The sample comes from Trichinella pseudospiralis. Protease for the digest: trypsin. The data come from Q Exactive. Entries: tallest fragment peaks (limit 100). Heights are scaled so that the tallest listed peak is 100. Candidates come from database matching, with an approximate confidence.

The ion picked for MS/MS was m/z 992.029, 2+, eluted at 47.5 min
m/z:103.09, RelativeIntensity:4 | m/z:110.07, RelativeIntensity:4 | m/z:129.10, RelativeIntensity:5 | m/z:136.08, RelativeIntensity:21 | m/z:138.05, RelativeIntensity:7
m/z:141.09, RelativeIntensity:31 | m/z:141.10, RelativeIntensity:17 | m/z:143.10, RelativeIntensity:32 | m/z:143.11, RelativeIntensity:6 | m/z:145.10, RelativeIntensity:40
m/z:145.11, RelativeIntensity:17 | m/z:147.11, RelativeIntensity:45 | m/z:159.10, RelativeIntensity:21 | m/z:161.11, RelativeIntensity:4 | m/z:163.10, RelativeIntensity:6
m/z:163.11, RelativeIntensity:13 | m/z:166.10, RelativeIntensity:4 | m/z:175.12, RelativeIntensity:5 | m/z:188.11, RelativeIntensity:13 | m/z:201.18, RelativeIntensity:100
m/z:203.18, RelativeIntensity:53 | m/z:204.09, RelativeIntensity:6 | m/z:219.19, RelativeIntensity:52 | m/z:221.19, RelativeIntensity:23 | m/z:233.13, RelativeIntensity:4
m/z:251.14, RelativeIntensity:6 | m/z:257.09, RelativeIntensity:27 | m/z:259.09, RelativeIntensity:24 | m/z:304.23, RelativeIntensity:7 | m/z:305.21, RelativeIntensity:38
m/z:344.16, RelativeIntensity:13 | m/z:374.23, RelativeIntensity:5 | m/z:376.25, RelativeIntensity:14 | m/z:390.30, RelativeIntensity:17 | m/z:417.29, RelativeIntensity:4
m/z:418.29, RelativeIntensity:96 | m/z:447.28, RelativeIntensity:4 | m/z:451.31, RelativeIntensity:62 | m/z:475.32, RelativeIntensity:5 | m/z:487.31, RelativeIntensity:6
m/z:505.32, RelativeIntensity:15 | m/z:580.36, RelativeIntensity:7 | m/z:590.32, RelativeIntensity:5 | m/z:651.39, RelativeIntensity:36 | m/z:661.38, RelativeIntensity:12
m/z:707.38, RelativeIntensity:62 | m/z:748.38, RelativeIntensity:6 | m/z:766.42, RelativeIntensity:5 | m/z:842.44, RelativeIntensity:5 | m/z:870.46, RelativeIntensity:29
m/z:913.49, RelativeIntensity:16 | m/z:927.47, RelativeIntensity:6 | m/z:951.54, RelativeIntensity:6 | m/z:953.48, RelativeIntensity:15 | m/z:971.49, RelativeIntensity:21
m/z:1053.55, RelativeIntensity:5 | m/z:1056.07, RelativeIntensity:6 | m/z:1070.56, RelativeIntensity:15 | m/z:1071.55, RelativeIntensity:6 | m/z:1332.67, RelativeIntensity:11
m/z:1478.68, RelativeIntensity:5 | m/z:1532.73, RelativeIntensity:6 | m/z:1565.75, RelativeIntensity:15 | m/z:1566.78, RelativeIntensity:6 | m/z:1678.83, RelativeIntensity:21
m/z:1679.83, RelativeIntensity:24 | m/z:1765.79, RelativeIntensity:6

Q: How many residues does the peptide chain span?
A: It contains 12 residues.

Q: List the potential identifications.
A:
1) [iTRAQ8plex]-ISSDYTVFDAEK[iTRAQ8plex] (0.99)

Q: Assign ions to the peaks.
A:
* 451.31 = y1
* 580.36 = y2
* 651.39 = y3
* 766.42 = y4
* 913.49 = y5
* 1565.75 = y11
* 418.29 = b1
* 505.32 = b2
* 707.38 = b4
* 870.46 = b5
* 971.49 = b6
* 1070.56 = b7
* 1332.67 = b9
* 1532.73 = b11
* 487.31 = b2-H2O
* 953.48 = b6-H2O
* 390.30 = a1
* 136.08 = imm Y
* 305.21 = whole tag

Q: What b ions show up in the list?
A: b1, b2, b4, b5, b6, b7, b9 and b11.